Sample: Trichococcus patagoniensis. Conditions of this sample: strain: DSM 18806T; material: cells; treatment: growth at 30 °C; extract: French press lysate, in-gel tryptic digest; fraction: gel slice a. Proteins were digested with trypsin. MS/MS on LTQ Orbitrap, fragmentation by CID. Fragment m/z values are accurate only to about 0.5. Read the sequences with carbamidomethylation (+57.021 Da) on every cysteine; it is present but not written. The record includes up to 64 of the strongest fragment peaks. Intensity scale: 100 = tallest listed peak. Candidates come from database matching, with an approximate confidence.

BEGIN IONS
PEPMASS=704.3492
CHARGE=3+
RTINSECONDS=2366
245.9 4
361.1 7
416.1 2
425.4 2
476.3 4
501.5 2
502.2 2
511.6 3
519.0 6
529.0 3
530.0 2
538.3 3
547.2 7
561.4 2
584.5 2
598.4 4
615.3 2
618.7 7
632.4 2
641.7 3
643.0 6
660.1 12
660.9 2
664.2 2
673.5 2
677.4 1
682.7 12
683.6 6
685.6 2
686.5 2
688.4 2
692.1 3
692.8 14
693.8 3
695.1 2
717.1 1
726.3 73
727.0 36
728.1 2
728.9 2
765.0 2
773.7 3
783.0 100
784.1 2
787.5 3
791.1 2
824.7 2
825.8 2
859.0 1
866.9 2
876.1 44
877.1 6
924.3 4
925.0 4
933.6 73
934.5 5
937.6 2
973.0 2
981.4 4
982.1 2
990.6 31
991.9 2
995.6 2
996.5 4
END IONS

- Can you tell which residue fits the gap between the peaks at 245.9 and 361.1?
  That is a gap of 115.2, so it matches aspartate (D) (residue mass 115.0).

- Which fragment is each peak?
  {"y4": 538.3, "y10++": 561.4, "y12++": 682.7, "y13++": 726.3, "y14++": 783.0, "y15++": 876.1, "y16++": 933.6, "y17++": 990.6, "b2": 245.9, "b3": 361.1, "b4": 547.2, "b5": 660.1, "b14++": 787.5, "b4-H2O": 529.0, "b5 M+1": 660.9}

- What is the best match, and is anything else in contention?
  #1 MNDWLSENGLGEKVISYR, almost certain, 99%

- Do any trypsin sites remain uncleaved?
  The enzyme failed to cut after K13, giving a count of 1.

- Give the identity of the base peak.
  The annotation at m/z 783.0 is y14++, which stands for the last 14 residues (LSENGLGEKVISYR), charge 2+.